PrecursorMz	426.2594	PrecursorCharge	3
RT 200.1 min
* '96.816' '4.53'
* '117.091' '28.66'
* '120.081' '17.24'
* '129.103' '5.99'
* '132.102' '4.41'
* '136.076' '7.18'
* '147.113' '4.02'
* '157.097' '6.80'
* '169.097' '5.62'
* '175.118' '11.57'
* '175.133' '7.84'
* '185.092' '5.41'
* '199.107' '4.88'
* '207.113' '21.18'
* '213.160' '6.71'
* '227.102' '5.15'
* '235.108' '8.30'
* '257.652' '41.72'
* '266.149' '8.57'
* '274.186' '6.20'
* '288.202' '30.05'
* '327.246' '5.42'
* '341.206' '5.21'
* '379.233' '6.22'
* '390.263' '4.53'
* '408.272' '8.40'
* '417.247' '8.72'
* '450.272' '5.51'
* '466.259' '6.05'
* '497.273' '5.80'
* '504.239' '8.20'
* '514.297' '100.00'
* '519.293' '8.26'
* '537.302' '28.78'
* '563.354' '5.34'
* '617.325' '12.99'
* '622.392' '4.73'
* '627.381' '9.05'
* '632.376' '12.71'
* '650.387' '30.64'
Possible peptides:
  SPPALALLPELR (almost certain)
Elemental formula: C59H101N15O16; Calculated monoisotopic mass: 1275.7551 Da; Share of listed intensity explained: 67%; Cleavages seen: 7 of 11; Precursor neutral mass: 1275.756 Da; Order not shown by the fragments: S1-P2, P3-A6
Peak annotations:
m/z 157.097: a(2)
m/z 169.097: internal PA
m/z 175.118: y(1)
m/z 185.092: b(2)
m/z 199.107: internal PE-CO
m/z 227.102: internal PE
m/z 257.652: y(4)(2+)
m/z 266.149: internal PPA
m/z 288.202: y(2)
m/z 379.233: internal PPAL
m/z 417.247: y(3)
m/z 450.272: internal PPALA
m/z 497.273: y(4)-NH3
m/z 514.297: y(4)
m/z 519.293: b(6)-H2O
m/z 537.302: b(6)
m/z 563.354: internal PPALAL
m/z 622.392: a(7)
m/z 627.381: y(5)
m/z 632.376: b(7)-H2O
m/z 650.387: b(7)

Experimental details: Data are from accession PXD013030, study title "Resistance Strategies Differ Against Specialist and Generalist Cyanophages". The sample: organism: Synechococcus; treatment: uninfected. Digestion protease: trypsin. Instrument: Q Exactive; fragmentation: HCD.